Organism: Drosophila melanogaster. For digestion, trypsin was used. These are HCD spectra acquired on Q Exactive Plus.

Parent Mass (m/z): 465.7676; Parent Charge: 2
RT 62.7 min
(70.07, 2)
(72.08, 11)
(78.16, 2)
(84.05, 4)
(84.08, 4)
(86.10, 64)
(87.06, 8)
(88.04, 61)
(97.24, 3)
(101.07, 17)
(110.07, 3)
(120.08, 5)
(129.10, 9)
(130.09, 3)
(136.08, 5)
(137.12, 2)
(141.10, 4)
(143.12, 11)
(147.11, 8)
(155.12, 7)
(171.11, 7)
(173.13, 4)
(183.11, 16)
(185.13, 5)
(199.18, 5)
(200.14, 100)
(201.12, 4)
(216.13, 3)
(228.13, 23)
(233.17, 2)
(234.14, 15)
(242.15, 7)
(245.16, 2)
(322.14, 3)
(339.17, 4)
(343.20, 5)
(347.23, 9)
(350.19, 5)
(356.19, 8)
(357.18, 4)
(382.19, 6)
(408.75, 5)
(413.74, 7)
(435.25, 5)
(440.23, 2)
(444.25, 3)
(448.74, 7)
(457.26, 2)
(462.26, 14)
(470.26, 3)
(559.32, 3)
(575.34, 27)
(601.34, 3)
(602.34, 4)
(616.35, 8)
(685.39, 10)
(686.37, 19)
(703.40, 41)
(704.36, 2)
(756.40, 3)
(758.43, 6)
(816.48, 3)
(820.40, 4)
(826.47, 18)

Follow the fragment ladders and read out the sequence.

Precursor m/z = 465.7676, charge = 2+, neutral mass = 929.521 Da.

Reading from the C-terminal end, the y series starts at water plus a proton (19.018):
y1 147.11: +128.09 = K
y2 234.14: +87.03 = S
y3 347.23: +113.09 = L/I
y4 462.26: +115.03 = D
y5 575.34: +113.08 = L/I
y6 703.40: +128.06 = Q
y7 816.48: +113.08 = L/I
Step from the last y ion to MH+: 114.05 = N

Here is the b series, read from the N-terminus and starting from a proton (1.007):
b2 228.13: +227.12 = maybe A + R, or L/I + N, or Q + V; order not shown
b3 356.19: +128.06 = Q

Assigned peptide NLQIDISK, theoretical mass 929.518 Da. The mass differences alone cannot distinguish L from I.

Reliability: confident, 99%
Fragment matches:
| m/z | ion |
|---|---|
| 147.11 | y1 |
| 234.14 | y2 |
| 347.23 | y3 |
| 462.26 | y4 |
| 575.34 | y5 |
| 703.40 | y6 |
| 816.48 | y7 |
| 408.75 | y7(2+) |
| 228.13 | b2 |
| 356.19 | b3 |
| 129.10 | y1-18 |
| 130.09 | y1-17 |
| 216.13 | y2-18 |
| 444.25 | y4-18 |
| 685.39 | y6-18 |
| 686.37 | y6-17 |
| 343.20 | y6-18(2+) |
| 339.17 | b3-17 |
| 87.06 | a1 |
| 200.14 | a2 |
| 457.26 | p-17(2+) |
| 173.13 | internal IS-28 |
| 183.11 | internal IS-18 |
| 201.12 | internal IS |
| 242.15 | internal LQ |
| 357.18 | internal QID |
| 470.26 | internal LQID |
| 84.05 | imm. Q-17 |
| 84.08 | imm. K-17 |
| 86.10 | imm. L/I |
| 88.04 | imm. D |
| 101.07 | imm. Q |